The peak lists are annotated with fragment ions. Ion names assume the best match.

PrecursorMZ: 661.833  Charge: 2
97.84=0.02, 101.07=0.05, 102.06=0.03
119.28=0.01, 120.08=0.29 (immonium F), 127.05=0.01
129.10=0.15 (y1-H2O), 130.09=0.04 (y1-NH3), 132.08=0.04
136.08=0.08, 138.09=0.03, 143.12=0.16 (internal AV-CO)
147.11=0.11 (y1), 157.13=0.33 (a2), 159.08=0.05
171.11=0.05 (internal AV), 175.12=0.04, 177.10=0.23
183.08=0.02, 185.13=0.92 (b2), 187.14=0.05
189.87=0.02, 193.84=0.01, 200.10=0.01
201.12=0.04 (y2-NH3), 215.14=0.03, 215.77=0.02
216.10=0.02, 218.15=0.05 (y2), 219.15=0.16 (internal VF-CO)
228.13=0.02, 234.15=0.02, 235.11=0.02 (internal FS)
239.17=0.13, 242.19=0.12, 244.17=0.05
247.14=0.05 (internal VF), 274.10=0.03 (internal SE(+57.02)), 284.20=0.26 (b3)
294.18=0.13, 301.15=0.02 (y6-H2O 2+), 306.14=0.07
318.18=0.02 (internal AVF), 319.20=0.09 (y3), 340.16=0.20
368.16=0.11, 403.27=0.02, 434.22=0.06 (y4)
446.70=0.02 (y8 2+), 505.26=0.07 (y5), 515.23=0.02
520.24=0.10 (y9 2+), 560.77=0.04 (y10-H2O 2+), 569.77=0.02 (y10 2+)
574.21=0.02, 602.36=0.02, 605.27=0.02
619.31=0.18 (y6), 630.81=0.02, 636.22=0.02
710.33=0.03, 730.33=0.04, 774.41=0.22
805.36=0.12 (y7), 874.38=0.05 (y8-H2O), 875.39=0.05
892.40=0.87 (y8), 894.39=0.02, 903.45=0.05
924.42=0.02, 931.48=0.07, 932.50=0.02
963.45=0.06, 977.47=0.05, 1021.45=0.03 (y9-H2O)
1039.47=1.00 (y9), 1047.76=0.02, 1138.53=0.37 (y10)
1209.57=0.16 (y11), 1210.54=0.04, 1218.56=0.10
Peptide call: IAVFSE(+57.02)NADTAK
P(correct): 90%
Chemical formula: C57H91N15O21
Calculated mass: 1321.6514 Da
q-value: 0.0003
Measured neutral mass: 1321.651 Da
Order not shown by the fragments: none

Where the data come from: Organism: Flavobacterium johnsoniae. Cleavage enzyme: trypsin. The instrument used was Q Exactive Plus. Multiply charged fragments may be listed at their singly charged m/z, since the data were charge-deconvoluted.